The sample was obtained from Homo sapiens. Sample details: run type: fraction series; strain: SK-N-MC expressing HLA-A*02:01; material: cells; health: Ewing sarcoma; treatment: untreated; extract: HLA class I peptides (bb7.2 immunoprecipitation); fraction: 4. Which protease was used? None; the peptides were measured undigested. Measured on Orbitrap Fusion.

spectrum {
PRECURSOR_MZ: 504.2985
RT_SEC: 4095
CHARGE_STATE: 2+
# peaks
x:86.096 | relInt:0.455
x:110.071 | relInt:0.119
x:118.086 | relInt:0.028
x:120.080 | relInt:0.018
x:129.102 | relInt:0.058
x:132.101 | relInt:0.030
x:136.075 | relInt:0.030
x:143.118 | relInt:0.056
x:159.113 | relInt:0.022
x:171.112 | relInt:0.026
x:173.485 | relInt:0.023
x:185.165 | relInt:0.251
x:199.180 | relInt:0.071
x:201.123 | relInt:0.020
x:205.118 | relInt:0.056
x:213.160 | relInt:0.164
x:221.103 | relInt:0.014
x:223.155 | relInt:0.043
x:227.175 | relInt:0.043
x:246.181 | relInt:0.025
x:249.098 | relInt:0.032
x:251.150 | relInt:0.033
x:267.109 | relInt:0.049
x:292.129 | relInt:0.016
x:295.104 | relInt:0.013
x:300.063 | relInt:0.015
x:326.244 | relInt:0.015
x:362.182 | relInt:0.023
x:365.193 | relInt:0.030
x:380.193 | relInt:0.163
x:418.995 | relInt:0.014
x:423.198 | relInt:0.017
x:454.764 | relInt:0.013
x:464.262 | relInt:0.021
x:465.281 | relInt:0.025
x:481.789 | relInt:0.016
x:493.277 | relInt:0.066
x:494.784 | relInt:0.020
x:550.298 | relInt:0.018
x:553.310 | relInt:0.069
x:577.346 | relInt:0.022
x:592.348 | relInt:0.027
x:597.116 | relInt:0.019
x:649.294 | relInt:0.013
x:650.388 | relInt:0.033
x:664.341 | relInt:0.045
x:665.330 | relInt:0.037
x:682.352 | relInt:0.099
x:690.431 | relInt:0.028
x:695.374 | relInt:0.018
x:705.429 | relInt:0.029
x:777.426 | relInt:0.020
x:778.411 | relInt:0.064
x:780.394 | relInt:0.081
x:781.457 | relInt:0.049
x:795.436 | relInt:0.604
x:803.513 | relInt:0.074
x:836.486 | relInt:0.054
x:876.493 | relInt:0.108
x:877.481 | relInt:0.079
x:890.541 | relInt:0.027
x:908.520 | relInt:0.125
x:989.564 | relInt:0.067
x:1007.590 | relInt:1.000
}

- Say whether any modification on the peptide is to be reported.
  No modification to report.

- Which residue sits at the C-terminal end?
  L/I, leucine or isoleucine.

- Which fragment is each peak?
  y1 (132.101) | y5 (553.310) | y6 (682.352) | y7 (795.436) | y8 (908.520) | y8++ (454.764) | b2 (213.160) | b3 (326.244) | b5 (592.348) | b6 (705.429) | b8 (876.493) | y6-H2O (664.341) | y6-NH3 (665.330) | y7-H2O (777.426) | y7-NH3 (778.411) | a2 (185.165) | parent (1007.590) | IG-CO internal (143.118) | IG internal (171.112) | LI-CO internal (199.180) | HI-CO internal (223.155) | LI internal (227.175) | EH-H2O internal (249.098) | HI internal (251.150) | EH internal (267.109) | IEH-H2O internal (362.182) | IEH internal (380.193) | LIEH internal (493.277) | immonium L/I (86.096) | immonium H (110.071)

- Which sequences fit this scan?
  {"VLIEHIGNL": "99%"}

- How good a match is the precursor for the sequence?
  Taking 504.2978 as the calculated m/z, the error equals +1.3 ppm.

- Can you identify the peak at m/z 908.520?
  That's y8 at m/z 908.520, in other words the last 8 residues (LIEHIGNL), charge 1+.

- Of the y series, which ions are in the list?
  y1, y5, y6, y7 and y8.

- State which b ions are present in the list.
  b2, b3, b5, b6 and b8.